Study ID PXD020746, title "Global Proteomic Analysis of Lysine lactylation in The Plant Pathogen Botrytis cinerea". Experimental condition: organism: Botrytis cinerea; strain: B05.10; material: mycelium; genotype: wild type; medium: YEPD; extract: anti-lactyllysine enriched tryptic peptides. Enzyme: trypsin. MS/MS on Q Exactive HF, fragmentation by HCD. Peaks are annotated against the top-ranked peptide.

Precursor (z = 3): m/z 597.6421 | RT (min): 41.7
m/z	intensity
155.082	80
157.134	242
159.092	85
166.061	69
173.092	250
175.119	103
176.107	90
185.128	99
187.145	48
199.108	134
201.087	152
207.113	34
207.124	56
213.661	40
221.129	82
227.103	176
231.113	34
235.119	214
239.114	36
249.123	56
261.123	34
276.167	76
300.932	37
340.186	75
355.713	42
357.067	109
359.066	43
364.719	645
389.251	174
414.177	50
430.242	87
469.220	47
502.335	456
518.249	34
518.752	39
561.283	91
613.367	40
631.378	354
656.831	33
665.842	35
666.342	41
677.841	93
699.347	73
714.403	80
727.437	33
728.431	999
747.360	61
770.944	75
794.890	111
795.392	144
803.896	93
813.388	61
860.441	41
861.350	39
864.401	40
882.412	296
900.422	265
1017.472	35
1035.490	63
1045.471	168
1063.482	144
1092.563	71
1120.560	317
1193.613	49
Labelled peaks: 175.119 is y1, 276.167 is y2, 389.251 is y3, 502.335 is y4, 631.378 is y5, 728.431 is y6, 364.719 is y6++, 1092.563 is y10, 1193.613 is y11, 665.842 is y12++, 803.896 is y14++, 860.441 is y15++, 185.128 is b2, 699.347 is b6, 813.388 is b8, 900.422 is b9, 1063.482 is b10, 613.367 is y5-H2O, 355.713 is y6-H2O++, 656.831 is y12-H2O++, 794.890 is y14-H2O++, 882.412 is b9-H2O, 1045.471 is b10-H2O, 157.134 is a2, 1035.490 is a10, 199.108 is internal PE-CO, 227.103 is internal PE, 239.114 is internal HT, 261.123 is internal YP, 340.186 is internal PEL, 414.177 is internal FEH, 666.342 is y12++ 13C, 795.392 is y14-H2O++ 13C
Sequence: ALFEHTGGSYPELITR (confidence 0.99)
Mods: none; Theoretical neutral mass: 1789.8999 Da; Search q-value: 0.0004; Residues whose order the peaks leave open: F3-E4